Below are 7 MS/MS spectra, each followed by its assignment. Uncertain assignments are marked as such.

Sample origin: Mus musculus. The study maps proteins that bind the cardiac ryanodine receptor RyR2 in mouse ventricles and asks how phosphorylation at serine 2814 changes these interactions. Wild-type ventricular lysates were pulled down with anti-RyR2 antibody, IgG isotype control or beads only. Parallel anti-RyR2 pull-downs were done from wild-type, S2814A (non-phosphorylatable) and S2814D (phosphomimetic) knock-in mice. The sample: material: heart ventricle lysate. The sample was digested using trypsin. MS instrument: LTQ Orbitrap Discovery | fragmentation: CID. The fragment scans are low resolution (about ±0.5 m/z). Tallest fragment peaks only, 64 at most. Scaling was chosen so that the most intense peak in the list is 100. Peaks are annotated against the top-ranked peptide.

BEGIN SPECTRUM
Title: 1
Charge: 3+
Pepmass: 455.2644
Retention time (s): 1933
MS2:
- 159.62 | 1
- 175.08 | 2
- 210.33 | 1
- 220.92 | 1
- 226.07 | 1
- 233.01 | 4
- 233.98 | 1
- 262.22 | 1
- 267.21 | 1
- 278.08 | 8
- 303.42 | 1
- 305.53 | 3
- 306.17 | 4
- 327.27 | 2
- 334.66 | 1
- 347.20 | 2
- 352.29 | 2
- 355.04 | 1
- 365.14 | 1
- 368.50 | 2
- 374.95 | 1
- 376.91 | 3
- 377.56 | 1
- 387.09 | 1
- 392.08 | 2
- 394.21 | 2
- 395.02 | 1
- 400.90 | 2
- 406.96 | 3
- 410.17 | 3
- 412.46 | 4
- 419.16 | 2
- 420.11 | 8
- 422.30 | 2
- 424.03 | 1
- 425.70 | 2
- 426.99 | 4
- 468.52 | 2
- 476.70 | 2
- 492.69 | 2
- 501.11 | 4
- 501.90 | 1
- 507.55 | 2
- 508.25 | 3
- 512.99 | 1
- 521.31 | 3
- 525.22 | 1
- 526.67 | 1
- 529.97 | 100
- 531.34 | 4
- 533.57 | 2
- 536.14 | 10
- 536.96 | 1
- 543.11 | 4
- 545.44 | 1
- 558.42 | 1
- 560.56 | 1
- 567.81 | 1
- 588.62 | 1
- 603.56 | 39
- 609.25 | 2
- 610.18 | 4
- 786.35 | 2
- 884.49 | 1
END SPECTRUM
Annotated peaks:
175.08,y(1) +R
529.97,y(10)++
603.56,y(11)++ +F
306.17,b(2) +[+57.0215]-TF
420.11,b(4) +GG
410.17,b(8)++
531.34,b(10)++ +EI
278.08,a(2)
Call: [+57.0215]-TFGGGTKLEIKR 0.65

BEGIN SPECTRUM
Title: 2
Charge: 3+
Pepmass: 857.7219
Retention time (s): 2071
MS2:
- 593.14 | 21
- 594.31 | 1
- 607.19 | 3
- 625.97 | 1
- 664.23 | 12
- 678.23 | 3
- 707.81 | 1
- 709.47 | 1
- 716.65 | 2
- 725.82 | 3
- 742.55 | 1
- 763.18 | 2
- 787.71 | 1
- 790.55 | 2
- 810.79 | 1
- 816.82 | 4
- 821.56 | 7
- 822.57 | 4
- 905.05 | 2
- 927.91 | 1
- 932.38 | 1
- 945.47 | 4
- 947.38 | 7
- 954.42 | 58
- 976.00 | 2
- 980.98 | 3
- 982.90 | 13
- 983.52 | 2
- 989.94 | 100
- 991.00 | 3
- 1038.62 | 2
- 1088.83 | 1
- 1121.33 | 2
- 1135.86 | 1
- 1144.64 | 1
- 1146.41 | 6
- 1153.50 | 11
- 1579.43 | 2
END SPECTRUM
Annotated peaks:
593.14,y(5)
664.23,y(6) +A
763.18,y(7) +V
1121.33,y(10) +EKT
725.82,b(13)++
905.05,b(16)++ +EKT
954.42,b(17)++ +V
989.94,b(18)++ +A
1153.50,b(21)++ +PTE
1146.41,b(10)-NH3
716.65,b(13)-H2O++
980.98,b(18)-H2O++
594.31,y(5) isotope
Call: SYSC[+57.0215]QVTHE[+14.0157]GSTVEKTVAPTEC[+57.0215]S 0.30 / SYSC[+57.0215]QVTHEGSTVE[+14.0157]KTVAPTEC[+57.0215]S 0.05
Same sequence; the site is what is uncertain.

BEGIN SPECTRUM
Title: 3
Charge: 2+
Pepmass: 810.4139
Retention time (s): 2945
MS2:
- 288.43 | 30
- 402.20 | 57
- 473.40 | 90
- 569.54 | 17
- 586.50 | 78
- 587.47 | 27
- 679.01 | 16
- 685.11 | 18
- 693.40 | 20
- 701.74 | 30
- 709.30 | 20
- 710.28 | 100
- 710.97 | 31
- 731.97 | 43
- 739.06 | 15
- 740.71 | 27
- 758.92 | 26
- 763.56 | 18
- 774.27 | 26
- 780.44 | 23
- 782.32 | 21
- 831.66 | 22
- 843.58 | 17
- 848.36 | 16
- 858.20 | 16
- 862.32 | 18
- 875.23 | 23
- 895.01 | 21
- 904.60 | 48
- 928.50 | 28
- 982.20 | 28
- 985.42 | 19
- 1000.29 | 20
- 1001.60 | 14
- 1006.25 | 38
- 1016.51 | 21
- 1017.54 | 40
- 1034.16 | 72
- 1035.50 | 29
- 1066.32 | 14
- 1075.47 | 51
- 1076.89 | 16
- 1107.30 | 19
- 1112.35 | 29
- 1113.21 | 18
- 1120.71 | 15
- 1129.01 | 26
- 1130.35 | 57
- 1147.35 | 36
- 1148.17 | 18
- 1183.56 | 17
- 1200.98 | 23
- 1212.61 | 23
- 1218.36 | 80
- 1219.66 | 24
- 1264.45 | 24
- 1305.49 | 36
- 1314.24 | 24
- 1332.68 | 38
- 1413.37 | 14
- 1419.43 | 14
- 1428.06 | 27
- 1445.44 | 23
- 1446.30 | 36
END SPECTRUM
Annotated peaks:
288.43,y(2) +LR
473.40,y(4) +AN
586.50,y(5) +L
928.50,y(8) +DNI
1075.47,y(9) +M[+15.9949]
1305.49,y(11) +SE[+14.0157]
1419.43,y(12) +N
710.28,y(12)++
1034.16,b(9)
1147.35,b(10) +L
1332.68,b(12) +AN
1016.51,b(9)-H2O
402.20,y(3) or b(4)
1218.36,y(10) or b(11)
587.47,y(5) isotope
1148.17,b(10) isotope
Call: SLNSE[+14.0157]M[+15.9949]DNILANLR 0.85
Elemental formula: C66H114N20O25S
Matched intensity: 40%

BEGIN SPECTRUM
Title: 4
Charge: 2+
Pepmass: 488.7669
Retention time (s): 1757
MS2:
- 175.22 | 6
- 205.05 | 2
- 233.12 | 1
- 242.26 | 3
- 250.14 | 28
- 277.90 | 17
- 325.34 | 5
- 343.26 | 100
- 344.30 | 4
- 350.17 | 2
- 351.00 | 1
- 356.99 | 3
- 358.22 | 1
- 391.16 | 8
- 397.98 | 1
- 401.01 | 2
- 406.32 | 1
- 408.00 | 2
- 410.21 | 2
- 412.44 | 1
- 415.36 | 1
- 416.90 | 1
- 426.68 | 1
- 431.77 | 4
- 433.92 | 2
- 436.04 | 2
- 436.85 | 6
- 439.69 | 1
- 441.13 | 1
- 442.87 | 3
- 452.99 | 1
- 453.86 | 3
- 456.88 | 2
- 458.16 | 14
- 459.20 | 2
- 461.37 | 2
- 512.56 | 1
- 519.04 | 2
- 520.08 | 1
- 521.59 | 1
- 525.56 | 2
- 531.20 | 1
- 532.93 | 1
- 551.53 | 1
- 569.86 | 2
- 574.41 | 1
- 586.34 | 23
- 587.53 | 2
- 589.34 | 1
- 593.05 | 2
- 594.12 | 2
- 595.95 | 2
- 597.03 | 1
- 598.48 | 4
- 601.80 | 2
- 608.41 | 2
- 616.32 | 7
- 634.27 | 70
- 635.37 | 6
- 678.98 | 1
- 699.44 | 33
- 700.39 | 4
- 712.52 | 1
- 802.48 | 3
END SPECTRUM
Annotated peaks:
175.22,y(1) +R
343.26,y(3) +PA
458.16,y(4) +D
586.34,y(5) +K
699.44,y(6) +L
431.77,y(7)++ +Y
277.90,b(2) +[+57.0215]-GY
391.16,b(3) +L
634.27,b(5) +KD
802.48,b(7) +PA
325.34,y(3)-H2O
616.32,b(5)-H2O
250.14,a(2)
459.20,y(4) isotope
587.53,y(5) isotope
635.37,b(5) isotope
700.39,y(6) isotope
Call: [+57.0215]-GYLKDPAR 0.85
Elemental formula: C43H69N13O13
Matched intensity: 80%

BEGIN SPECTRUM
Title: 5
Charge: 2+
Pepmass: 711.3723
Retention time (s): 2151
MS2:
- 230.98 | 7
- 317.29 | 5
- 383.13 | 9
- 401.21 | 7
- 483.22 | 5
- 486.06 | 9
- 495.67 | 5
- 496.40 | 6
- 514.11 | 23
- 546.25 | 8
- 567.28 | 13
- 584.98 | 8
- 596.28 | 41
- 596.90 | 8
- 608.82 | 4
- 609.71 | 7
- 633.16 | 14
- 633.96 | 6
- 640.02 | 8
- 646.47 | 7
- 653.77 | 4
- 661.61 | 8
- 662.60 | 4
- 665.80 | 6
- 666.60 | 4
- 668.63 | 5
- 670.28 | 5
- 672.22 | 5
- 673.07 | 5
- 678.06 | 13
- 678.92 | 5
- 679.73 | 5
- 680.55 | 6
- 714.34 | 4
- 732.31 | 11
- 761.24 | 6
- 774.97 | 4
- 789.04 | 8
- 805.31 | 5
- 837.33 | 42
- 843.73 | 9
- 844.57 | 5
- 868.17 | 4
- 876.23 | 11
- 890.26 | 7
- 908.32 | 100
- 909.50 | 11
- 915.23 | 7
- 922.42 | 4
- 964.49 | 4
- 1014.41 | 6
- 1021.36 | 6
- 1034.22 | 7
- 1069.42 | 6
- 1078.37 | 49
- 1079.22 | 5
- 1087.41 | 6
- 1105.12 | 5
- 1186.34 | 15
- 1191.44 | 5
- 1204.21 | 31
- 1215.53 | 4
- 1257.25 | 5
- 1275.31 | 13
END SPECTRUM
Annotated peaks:
546.25,y(6)
633.16,y(7) +S
837.33,y(9) +M[+15.9949]G
908.32,y(10) +A
1021.36,y(11) +I
1078.37,y(12) +G
1191.44,y(13) +I
596.28,y(13)++
230.98,b(2) +SE[+14.0157]
401.21,b(4) +IG
514.11,b(5) +I
584.98,b(6) +A
732.31,b(7) +M[+15.9949]
789.04,b(8) +G
876.23,b(9) +S
1034.22,b(11) +GT
1204.21,b(13) +AV
1275.31,b(14) +A
672.22,y(8)-H2O
890.26,y(10)-H2O
383.13,b(4)-H2O
567.28,b(6)-H2O
915.23,b(10)-H2O
1087.41,b(12)-H2O
1186.34,b(13)-H2O
486.06,a(5)
761.24,a(8)
909.50,y(10) isotope
1079.22,y(12) isotope
Call: SE[+14.0157]IGIAM[+15.9949]GSGTAVAK 0.90
Elemental formula: C59H104N16O22S
Matched intensity: 71%

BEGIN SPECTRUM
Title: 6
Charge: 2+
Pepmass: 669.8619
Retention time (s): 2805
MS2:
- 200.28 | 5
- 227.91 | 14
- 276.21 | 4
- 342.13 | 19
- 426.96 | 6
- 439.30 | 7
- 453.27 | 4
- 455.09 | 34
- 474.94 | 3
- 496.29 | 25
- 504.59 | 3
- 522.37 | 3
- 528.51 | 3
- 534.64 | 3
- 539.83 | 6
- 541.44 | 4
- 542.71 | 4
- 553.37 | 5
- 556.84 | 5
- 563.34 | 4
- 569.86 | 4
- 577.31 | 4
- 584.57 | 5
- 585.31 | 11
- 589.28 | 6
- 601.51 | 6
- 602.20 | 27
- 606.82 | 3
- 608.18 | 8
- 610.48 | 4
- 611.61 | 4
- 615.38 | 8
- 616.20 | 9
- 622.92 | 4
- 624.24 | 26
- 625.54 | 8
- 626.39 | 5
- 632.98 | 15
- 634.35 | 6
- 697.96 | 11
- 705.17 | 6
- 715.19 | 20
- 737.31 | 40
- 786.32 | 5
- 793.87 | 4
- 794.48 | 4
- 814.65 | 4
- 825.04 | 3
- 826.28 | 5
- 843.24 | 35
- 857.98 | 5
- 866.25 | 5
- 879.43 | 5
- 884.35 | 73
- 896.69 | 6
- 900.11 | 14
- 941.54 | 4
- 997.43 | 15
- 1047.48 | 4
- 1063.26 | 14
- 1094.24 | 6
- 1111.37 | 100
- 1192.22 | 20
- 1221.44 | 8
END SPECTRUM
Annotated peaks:
276.21,y(2) +EK
496.29,y(4) +GY
624.24,y(5) +Q
737.31,y(6) +L
884.35,y(7) +F
997.43,y(8) +L
1111.37,y(9) +N
227.91,b(2) +[+57.0215]-AV
342.13,b(3) +N
455.09,b(4) +L
602.20,b(5) +F
715.19,b(6) +L
843.24,b(7) +Q
900.11,b(8) +G
1063.26,b(9) +Y
1192.22,b(10) +E
866.25,y(7)-H2O
585.31,b(5)-NH3
826.28,b(7)-NH3
Call: [+57.0215]-AVNLFLQGYEK 0.65

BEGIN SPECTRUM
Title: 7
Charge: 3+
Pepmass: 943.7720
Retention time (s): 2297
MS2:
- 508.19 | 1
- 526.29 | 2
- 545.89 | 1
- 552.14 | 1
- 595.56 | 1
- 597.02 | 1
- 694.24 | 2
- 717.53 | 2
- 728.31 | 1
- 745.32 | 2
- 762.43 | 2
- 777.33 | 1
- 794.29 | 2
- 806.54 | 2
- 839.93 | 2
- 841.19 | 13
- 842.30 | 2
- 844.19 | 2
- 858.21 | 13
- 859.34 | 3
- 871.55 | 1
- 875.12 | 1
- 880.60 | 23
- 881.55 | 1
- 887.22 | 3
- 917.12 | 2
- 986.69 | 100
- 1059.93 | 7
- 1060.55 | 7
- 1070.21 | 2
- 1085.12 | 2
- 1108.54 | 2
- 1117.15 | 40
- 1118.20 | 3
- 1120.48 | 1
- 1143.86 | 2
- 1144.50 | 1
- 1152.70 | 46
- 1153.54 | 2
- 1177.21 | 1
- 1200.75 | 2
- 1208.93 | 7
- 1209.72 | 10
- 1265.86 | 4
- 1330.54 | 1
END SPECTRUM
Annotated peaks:
880.60,y(15)++
986.69,y(17)++ +PD
1059.93,y(18)++ +M[+15.9949]
1117.15,y(19)++ +N
1152.70,y(20)++ +A
1208.93,y(21)++ +L
1265.86,y(22)++ +L
844.19,y(22)+++
887.22,y(23)+++ +E
858.21,b(8)
1070.21,b(10) +PD
694.24,b(7)-NH3
841.19,b(8)-NH3
842.30,b(8)-NH3 isotope
859.34,b(8) isotope
Call: VAELLANM[+15.9949]PDPTQDEVRGDEEEGE[+14.0157]R 0.20 / VAELLANM[+15.9949]PDPTQDEVRGDE[+14.0157]EEGER 0.20 / VAELLANM[+15.9949]PDPTQDEVRGDEE[+14.0157]EGER 0.20 / VAELLANM[+15.9949]PDPTQDEVRGDEEE[+14.0157]GER 0.20
Same sequence; the site is what is uncertain.